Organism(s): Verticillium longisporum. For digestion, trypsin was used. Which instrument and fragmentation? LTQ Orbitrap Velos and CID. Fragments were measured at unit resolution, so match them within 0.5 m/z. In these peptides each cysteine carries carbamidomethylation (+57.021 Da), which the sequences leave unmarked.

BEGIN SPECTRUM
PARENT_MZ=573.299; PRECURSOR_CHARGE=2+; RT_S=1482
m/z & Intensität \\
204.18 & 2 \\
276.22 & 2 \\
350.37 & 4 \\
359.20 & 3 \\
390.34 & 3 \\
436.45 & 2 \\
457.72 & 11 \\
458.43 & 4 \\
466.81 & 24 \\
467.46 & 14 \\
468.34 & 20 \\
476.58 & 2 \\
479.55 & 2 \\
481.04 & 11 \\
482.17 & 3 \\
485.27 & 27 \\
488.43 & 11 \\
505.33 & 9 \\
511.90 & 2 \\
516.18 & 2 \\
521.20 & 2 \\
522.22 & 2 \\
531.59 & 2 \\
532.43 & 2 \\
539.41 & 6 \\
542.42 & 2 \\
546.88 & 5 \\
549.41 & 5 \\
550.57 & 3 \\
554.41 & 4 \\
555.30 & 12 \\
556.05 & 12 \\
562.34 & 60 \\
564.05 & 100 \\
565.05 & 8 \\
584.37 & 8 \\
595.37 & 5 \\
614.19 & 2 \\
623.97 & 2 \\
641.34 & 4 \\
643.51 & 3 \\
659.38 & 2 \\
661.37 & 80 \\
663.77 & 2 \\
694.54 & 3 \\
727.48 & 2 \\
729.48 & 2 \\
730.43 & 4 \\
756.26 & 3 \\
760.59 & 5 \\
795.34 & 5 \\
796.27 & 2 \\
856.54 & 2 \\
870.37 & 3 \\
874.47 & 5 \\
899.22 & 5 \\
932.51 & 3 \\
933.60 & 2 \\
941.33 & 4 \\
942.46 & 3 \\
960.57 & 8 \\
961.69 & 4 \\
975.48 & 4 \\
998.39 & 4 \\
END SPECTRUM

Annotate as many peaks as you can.
- y2 +TR, 276.22
- y3 +N, 390.34
- y4 +D, 505.33
- y5 +G, 562.34
- y6 +V, 661.37
- y8 +NV, 874.47
- y9 +T, 975.48
- y9²⁺, 488.43
- b5, 485.27
- b6 +V, 584.37
- b7 +G, 641.34
- y8-H2O, 856.54
- b5-NH3, 468.34
- p-H2O²⁺, 564.05

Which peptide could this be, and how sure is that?
1. GITNVVGDNTR, 0.99

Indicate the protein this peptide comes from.
Extracellular serine-rich protein (BN1708_008869, A0A0G4N8T0), residues 512 to 522 (shared; other genes: 9).

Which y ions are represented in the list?
y2, y3, y4, y5, y6, y8 and y9.

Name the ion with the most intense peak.
Ion p-H2O²⁺ is the peak at m/z 564.05: the whole peptide after loss of water.